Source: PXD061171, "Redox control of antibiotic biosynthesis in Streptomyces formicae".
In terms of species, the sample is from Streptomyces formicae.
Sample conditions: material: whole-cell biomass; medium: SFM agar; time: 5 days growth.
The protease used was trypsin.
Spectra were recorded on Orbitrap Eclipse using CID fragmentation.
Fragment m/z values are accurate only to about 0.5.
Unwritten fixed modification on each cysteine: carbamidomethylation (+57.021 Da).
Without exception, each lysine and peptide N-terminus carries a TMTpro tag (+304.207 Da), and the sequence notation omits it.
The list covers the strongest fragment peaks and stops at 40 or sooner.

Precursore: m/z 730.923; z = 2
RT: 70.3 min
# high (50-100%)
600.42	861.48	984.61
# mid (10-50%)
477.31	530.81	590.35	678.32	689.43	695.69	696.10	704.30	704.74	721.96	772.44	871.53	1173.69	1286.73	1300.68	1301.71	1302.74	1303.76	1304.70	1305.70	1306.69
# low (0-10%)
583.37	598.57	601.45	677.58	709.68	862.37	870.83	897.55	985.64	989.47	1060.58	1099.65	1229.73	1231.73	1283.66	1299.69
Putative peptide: GDLVGDQALLR [0.99]
Monoisotopic mass: 1459.8319 Da; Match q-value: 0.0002; Protein match: DNA-directed RNA polymerase specialized sigma24 family protein (KY5_2215, A0A291Q6W4); Organism: Streptomyces formicae; Neutral mass: 1459.831 Da
Interpreted peaks:
477.31: b2
583.37: y5-NH3
590.35: b3
600.42: y5
601.45: y5 13C
689.43: b4
721.96: precursor-H2O(2+)
772.44: y7
861.48: b6
862.37: b6 13C
871.53: y8
984.61: y9
985.64: y9 13C
989.47: b7
1060.58: b8
1099.65: y10
1173.69: b9
1286.73: b10